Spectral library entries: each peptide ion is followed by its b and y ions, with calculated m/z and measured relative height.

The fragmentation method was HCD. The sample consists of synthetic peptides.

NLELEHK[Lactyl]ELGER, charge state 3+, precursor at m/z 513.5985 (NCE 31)
175.119	100 <y1>
181.095	4 <y3^2+>
228.134	22 <b2>
237.637	2 <y4^2+>
304.162	3 <y2>
357.177	9 <b3>
361.183	25 <y3>
402.217	4 <y6^2+>
470.746	54 <y7^2+>
474.267	22 <y4>
535.267	15 <y8^2+>
591.809	44 <y9^2+>
603.310	31 <y5>
618.317	2 <b10^2+>
656.331	56 <y10^2+>
712.873	10 <y11^2+>
803.426	31 <y6>
940.485	16 <y7>
1065.521	1 <b8>
1069.527	11 <y8>

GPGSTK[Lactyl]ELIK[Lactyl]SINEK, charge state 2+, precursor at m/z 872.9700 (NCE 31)
147.113	24 <y1>
155.081	46 <b2>
212.103	35 <b3>
276.155	45 <y2>
299.135	28 <b4>
390.198	87 <y3>
400.183	9 <b5>
503.282	43 <y4>
590.314	100 <y5>
600.299	14 <b6>
621.832	1 <b11^2+>
673.382	8 <y10^2+>
723.906	3 <y11^2+>
729.341	17 <b7>
790.430	100 <y6>
842.425	24 <b8>
844.459	25 <y14^2+>
903.515	55 <y7>
955.509	30 <b9>
1016.599	56 <y8>
1145.641	61 <y9>
1155.626	10 <b10>
1345.757	45 <y10>
1355.742	4 <b12>
1446.805	17 <y11>
1469.785	1 <b13>
1533.837	1 <y12>
1590.859	3 <y13>
1598.827	1 <b14>

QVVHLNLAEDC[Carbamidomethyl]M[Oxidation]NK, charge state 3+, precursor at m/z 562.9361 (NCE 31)
131.081	8 <y2^2+>
147.113	76 <y1>
228.134	58 <b2>
261.156	46 <y2>
346.198	100 <b6^2+>
408.191	34 <y3>
502.780	8 <b9^2+>
555.731	22 <y9^2+>
577.346	17 <b5>
612.273	6 <y10^2+>
691.389	89 <b6>
730.337	6 <y12^2+>

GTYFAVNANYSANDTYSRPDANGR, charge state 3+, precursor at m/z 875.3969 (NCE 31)
159.076	26 <b2>
175.119	62 <y1>
232.140	4 <y2>
315.154	5 <y6^2+>
322.140	52 <b3>
346.183	2 <y3>
393.204	17 <y7^2+>
417.220	64 <y4>
469.208	8 <b4>
540.245	27 <b5>
568.776	10 <y10^2+>
629.300	18 <y6>
639.314	21 <b6>
718.829	10 <y13^2+>
762.345	39 <y14^2+>
824.394	55 <b8>
843.877	9 <y15^2+>
900.898	44 <y16^2+>
936.417	44 <y17^2+>
993.438	100 <y18^2+>
1035.497	44 <y9>
1042.973	60 <y19^2+>
1078.491	93 <y20^2+>
1101.500	2 <b10>
1152.025	6 <y21^2+>
1188.532	4 <b11>
1523.683	10 <y14>

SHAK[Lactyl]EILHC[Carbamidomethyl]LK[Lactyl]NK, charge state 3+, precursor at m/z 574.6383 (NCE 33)
147.113	29 <y1>
225.098	100 <b2>
261.156	21 <y2>
296.135	19 <b3>
426.235	3 <b7^2+>
461.272	14 <y3>
492.768	5 <y7^2+>
494.764	7 <b8^2+>
496.251	13 <b4>
574.356	29 <y4>
625.294	32 <b5>
738.378	30 <b6>
851.462	20 <b7>
988.521	4 <b8>